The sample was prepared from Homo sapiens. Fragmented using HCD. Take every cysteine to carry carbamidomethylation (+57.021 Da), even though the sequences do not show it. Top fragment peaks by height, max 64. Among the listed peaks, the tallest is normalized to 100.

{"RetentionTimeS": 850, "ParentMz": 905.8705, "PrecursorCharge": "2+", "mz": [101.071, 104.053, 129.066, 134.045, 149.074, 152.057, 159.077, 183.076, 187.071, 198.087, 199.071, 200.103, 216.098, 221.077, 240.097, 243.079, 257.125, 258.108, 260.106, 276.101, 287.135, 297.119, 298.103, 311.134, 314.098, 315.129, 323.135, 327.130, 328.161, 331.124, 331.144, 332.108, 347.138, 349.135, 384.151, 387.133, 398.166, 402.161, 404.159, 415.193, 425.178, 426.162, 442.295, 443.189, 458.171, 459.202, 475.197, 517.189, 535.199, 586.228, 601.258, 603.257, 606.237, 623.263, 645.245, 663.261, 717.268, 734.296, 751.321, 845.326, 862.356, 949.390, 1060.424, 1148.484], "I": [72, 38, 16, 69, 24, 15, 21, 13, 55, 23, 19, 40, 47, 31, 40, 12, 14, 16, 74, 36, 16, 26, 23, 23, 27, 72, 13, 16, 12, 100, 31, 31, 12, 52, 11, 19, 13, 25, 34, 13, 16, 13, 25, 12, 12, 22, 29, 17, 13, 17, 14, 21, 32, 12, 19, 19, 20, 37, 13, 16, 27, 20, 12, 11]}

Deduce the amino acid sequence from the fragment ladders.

The 2+ precursor ion, m/z 905.8705, has neutral mass 1809.726 Da.

The y ladder begins at 19.018 (water plus a proton) and is read from the C-terminus:
y1 134.045: +115.027 = D
y2 221.077: +87.032 = S
y3 349.135: +128.058 = Q
y ion 535.199: +186.064 = a gap (could be W, or A + D, or E + G, in either order)
y ion 663.261: +128.062 = Q
Delta mass, final y ion to intact peptide (MH+): 1147.47 = residues left unassigned

b ions read from the N-terminal end; the starting point is a proton (1.007):
b2 260.106: +259.099 = a gap (could be C(+57.02) + V, or M + Q, in either order)
b3 331.144: +71.038 = A
b4 459.202: +128.058 = Q
b5 606.237: +147.035 = M(+15.99)
b6 734.296: +128.059 = Q
b7 862.356: +128.060 = Q
b8 949.390: +87.034 = S
b10 1148.484: +199.094 = a gap (could be A + Q, in either order)

The steps fix {259.099}AQM(+15.99)QQS{199.094}Q{186.064}QSD, where a mass stands for residues that they leave open.

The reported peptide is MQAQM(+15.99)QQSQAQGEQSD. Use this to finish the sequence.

Gap 259.099 -> MQ (259.099)
Gap 199.094 -> QA (199.096)
Gap 186.064 -> GE (186.064)
Whole peptide: calculated 1809.726 Da, measured 1809.726.

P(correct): 90%
Close rivals: M(+15.99)QAQMQQSQAQGEQSD, 10%
Peak labels, assuming the first: 134.05: y1 | 221.08: y2 | 349.14: y3 | 535.20: y5 | 663.26: y6 | 260.11: b2 | 331.14: b3 | 459.20: b4 | 606.24: b5 | 734.30: b6 | 862.36: b7 | 949.39: b8 | 1148.48: b10 | 331.12: y3-H2O | 332.11: y3-NH3 | 517.19: y5-H2O | 645.25: y6-H2O | 243.08: b2-NH3 | 717.27: b6-NH3 | 845.33: b7-NH3 | 1060.42: b9-NH3 | 159.08: internal-GE-CO | 187.07: internal-GE | 198.09: internal-QS-H2O | 200.10: internal-QA | 216.10: internal-QS | 240.10: internal-EQ-H2O | 257.13: internal-QQ | 258.11: internal-EQ | 276.10: internal-QM(+15.99) | 287.14: internal-SQA | 297.12: internal-QGE-H2O | 315.13: internal-QGE | 328.16: internal-QAQ | 347.14: internal-AQM(+15.99) | 402.16: internal-GEQS | 404.16: internal-QM(+15.99)Q | 415.19: internal-QSQA | 443.19: internal-QGEQ | 475.20: internal-QAQM(+15.99) | 101.07: imm Q | 104.05: imm M